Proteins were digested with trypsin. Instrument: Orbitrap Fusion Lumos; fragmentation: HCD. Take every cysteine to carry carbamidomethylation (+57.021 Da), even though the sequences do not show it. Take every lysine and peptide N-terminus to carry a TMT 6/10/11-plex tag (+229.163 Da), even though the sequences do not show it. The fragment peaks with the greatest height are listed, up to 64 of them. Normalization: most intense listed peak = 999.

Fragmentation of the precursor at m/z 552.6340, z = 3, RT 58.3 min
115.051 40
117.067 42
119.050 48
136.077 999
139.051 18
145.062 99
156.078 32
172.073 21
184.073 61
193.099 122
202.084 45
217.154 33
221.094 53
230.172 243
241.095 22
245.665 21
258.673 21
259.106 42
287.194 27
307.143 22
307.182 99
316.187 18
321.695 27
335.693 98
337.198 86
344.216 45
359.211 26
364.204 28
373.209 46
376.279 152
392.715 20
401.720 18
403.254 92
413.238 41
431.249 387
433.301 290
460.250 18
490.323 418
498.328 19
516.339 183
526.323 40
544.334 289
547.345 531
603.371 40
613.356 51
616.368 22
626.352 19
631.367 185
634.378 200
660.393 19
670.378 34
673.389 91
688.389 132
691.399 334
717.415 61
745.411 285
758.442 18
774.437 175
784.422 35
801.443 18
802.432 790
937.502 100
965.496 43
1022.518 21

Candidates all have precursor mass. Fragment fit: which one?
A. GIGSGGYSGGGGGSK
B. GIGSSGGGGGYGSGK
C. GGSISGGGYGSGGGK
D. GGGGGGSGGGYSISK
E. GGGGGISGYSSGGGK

C, i.e. GGSISGGGYGSGGGK. b and y ion matches: 7 for A, 9 for B, 18 for C, 3 for D and 10 for E.

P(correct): 0.99
Fragment matches: 115.051 GG internal, 117.067 GS-CO internal, 136.077 imm Y, 145.062 GS internal, 172.073 GGG internal, 184.073 SGG-H2O internal, 193.099 GY-CO internal, 202.084 SGG internal, 217.154 y2^2, 221.094 GY internal, 230.172 whole tag, 245.665 y3^2, 259.106 SGGG internal, 287.194 b1, 337.198 y6-H2O^2, 344.216 b2, 376.279 y1, 403.254 a3, 413.238 b3-H2O, 431.249 b3, 433.301 y2, 490.323 y3, 516.339 a4, 526.323 b4-H2O, 544.334 b4, 547.345 y4, 603.371 a5, 613.356 b5-H2O, 616.368 y5-H2O, 631.367 b5, 634.378 y5, 660.393 a6, 670.378 b6-H2O, 673.389 y6-H2O, 688.389 b6, 691.399 y6, 717.415 a7, 745.411 b7, 774.437 a8, 784.422 b8-H2O, 802.432 b8, 937.502 a9, 965.496 b9, 1022.518 b10